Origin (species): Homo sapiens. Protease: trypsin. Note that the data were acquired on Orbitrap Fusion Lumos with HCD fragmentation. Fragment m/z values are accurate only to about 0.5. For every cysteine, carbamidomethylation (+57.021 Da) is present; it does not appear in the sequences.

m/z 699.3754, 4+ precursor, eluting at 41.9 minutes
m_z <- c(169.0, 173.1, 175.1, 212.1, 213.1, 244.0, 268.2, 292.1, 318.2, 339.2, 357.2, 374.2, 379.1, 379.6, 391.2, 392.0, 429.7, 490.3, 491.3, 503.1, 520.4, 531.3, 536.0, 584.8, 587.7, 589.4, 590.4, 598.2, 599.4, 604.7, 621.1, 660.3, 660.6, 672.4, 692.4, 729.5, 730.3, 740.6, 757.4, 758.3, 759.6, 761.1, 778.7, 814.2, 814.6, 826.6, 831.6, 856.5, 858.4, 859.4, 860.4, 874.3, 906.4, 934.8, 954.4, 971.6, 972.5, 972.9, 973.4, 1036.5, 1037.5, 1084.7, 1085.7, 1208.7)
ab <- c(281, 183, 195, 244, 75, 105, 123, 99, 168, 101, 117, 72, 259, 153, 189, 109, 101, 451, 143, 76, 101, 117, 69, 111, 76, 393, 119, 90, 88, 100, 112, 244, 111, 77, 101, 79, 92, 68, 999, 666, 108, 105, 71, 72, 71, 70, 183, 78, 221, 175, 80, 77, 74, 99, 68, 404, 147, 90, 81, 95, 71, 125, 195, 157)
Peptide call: ATYDKLCKEVPNYKLITPAVVSER (confident, 99%)
Formula: C125H204N32O38S | Monoisotopic mass: 2793.4735 Da | Error: -0.4 ppm | Explained intensity: 44% | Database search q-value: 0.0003 | Order not shown by the fragments: A1-T2, Y3-L6, C7-V10, P11-K14, S22-E23
Interpreted peaks:
| m/z | ion |
|---|---|
| 173.1 | b2 |
| 175.1 | y1 |
| 318.2 | b3-H2O |
| 374.2 | y3-NH3 |
| 391.2 | y3 |
| 429.7 | y8^2 |
| 490.3 | y4 |
| 491.3 | y4 M+1 |
| 589.4 | y5 |
| 590.4 | y5 M+1 |
| 660.3 | y6 |
| 692.4 | b6 |
| 757.4 | y7 |
| 858.4 | y8 |
| 971.6 | y9 |
| 972.5 | y9 M+1 |
| 1084.7 | y10 |
| 1208.7 | b10 |